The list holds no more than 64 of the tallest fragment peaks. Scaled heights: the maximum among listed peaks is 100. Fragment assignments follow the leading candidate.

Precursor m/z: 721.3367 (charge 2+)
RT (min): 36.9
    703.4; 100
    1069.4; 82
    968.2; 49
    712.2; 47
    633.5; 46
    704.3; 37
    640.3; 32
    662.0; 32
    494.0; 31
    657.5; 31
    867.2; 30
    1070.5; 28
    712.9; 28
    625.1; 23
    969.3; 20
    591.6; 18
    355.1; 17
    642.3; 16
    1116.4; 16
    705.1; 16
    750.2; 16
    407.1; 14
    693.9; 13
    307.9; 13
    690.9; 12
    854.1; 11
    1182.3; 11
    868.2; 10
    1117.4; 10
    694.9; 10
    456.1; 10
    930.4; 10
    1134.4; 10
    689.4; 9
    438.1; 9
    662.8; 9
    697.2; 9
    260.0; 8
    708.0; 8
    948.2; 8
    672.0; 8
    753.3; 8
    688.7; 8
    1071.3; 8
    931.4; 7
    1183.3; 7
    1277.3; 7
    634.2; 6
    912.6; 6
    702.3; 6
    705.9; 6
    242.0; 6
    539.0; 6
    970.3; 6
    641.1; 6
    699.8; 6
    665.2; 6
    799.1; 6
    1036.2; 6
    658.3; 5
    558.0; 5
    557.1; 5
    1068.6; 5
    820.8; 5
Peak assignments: none made
Sequence: no peptide assigned

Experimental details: Proteins were proteolysed with trypsin. Acquired with CID fragmentation. MS2 resolution: low (0.5 m/z tolerance).